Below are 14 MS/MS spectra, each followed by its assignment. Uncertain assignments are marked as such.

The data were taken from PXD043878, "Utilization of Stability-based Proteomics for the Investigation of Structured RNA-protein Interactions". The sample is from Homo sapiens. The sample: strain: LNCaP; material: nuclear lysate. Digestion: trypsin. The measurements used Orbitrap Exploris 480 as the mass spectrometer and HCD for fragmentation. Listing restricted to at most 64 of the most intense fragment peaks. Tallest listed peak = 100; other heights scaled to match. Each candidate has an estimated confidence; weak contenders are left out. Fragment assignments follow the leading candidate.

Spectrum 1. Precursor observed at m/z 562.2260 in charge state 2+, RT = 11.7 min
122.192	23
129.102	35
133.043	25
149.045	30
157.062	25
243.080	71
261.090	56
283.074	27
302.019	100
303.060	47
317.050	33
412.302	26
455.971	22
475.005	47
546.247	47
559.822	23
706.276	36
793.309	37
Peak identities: y4 (546.247), y5 +C[Carbamidomethyl] (706.276), y6 +S (793.309), C(cam) immonium (133.043)
Proposed peptide: VAC[Carbamidomethyl]SC[Carbamidomethyl]PNC[Carbamidomethyl]R
Posterior probability: 0.90
Explained intensity: 20% | Bonds covered: 3 of 8

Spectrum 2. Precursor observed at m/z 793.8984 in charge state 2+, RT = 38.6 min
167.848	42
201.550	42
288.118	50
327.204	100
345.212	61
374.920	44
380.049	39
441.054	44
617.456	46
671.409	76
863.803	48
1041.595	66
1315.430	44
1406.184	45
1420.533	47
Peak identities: y3 +PTK (345.212), y6 +PTK (671.409), y10 (1041.595), b3 +SAE (288.118), y3-H2O (327.204)
Proposed peptide: SAEEEAADLPTKPTK
Posterior probability: 0.90
Explained intensity: 45% | Bonds covered: 4 of 14

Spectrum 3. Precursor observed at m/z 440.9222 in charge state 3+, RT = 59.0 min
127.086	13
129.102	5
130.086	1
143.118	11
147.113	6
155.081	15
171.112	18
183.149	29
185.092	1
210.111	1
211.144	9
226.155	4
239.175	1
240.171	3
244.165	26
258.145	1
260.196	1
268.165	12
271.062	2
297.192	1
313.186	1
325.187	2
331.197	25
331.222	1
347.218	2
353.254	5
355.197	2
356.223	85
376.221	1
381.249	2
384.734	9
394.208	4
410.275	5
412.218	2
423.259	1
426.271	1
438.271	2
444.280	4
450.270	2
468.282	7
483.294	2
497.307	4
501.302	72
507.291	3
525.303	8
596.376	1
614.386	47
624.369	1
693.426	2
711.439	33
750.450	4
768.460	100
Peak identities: y1 +K (147.113), y3 +IY (423.259), b2 +KP (226.155), b3 +A (297.192), b5 +SV (483.294), b6 +I (596.376), y1-H2O (129.102), y1-NH3 (130.086)
Proposed peptide: KPASVITSGGIYK
Posterior probability: 0.75
Next best: PASVITSGGIYKK 0.10

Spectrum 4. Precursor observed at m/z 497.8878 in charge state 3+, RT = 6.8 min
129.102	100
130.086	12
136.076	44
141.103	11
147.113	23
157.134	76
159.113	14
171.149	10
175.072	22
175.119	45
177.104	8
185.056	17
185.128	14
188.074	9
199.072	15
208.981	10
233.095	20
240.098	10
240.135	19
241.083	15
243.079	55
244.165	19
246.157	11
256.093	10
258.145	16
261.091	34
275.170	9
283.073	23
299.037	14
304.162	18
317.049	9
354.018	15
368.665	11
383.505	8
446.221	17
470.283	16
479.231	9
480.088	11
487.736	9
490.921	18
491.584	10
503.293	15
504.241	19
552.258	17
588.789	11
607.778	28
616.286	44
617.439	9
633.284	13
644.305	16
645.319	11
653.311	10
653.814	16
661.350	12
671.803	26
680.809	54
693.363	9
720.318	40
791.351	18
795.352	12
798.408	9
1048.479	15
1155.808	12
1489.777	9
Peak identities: y1 +R (175.119), y2 +E (304.162), y7 2+ (487.736), y8 2+ +E (552.258), y9 2+ +Q (616.286), y10 2+ +E (680.809), b2 +ME (261.091), y9-NH3 2+ (607.778), y10-H2O 2+ (671.803), b2-H2O (243.079), a2 (233.095)
Proposed peptide: MEQERQEQEER
Posterior probability: 0.99
Explained intensity: 28% | Bonds covered: 6 of 10

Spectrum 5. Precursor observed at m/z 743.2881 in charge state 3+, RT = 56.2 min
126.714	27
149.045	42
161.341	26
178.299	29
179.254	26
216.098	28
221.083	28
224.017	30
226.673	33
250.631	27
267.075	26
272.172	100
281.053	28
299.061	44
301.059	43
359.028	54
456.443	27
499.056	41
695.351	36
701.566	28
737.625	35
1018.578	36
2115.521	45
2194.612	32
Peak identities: none made
Proposed peptide: no peptide assigned

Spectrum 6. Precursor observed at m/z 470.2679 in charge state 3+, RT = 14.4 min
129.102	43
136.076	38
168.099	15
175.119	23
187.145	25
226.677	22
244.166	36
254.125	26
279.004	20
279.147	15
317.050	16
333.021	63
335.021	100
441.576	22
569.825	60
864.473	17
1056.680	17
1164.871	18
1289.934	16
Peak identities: none made
Proposed peptide: no reliable match

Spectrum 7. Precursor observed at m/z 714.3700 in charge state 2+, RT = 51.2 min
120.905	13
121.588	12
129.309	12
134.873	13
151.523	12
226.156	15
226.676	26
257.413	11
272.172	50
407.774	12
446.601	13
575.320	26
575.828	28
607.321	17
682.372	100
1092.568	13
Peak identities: none made
Proposed peptide: unknown

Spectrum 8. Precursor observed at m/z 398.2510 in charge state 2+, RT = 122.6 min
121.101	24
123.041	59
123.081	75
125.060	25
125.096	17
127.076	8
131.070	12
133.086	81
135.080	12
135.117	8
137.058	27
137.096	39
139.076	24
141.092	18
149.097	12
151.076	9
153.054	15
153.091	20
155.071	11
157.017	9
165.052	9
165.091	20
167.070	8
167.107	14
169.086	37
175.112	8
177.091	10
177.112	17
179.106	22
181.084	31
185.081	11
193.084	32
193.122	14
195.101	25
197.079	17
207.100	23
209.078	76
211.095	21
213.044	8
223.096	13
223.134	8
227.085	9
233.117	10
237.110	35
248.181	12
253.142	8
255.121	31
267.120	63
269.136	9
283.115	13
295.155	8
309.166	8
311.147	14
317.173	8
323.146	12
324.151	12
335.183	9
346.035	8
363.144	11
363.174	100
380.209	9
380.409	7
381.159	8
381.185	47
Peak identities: none made
Proposed peptide: none found

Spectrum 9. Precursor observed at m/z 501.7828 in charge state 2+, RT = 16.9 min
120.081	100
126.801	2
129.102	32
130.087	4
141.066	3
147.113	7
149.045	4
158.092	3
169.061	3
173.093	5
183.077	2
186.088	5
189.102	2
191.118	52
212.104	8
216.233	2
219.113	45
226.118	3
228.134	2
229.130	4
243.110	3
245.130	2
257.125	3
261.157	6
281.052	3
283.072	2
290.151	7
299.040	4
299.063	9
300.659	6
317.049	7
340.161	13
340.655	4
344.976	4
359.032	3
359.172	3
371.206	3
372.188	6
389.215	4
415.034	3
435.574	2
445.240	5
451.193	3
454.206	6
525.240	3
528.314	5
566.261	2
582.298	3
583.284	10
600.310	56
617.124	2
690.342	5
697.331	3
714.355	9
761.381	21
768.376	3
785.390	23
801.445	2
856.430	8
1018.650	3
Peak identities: none made
Proposed peptide: no reliable match

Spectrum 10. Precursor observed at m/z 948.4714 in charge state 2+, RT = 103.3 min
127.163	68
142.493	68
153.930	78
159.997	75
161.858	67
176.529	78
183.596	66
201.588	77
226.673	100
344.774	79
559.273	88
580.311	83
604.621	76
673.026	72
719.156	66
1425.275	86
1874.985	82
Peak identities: y4 (580.311)
Proposed peptide: LC[Carbamidomethyl]M[Oxidation]EKVDQKAPEYIR
Posterior probability: 0.25
Next best: anything else 0.75

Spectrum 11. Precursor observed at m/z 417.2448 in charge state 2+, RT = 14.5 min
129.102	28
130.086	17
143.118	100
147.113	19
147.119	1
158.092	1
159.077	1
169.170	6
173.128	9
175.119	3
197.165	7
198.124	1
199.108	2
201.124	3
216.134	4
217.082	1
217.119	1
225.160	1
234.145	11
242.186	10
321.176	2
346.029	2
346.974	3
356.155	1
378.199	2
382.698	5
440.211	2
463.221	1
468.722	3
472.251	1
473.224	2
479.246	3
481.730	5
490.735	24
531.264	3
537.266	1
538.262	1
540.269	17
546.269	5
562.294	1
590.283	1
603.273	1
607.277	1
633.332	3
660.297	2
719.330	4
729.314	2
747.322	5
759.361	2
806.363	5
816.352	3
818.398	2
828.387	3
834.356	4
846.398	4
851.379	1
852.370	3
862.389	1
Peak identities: none made
Proposed peptide: no reliable match

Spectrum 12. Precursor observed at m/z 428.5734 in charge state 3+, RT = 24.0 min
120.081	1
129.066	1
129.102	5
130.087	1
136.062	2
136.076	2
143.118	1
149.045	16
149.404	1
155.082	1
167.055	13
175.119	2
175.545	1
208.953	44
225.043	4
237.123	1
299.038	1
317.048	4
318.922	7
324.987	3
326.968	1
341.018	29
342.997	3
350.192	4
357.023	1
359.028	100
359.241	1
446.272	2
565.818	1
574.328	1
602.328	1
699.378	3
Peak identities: none made
Proposed peptide: not identified

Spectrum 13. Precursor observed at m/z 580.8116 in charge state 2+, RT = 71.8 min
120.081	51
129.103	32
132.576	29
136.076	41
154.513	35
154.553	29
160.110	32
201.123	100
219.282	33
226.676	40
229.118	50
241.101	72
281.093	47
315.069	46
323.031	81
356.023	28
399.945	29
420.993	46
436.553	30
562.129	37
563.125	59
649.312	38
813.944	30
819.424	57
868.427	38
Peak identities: none made
Proposed peptide: no confident match

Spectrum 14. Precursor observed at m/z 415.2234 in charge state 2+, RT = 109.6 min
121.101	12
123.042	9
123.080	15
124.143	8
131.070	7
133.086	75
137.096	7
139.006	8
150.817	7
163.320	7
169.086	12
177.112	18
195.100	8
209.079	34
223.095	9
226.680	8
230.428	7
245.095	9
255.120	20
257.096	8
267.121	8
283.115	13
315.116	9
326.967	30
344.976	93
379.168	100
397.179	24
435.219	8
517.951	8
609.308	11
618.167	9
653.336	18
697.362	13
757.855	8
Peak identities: none made
Proposed peptide: none found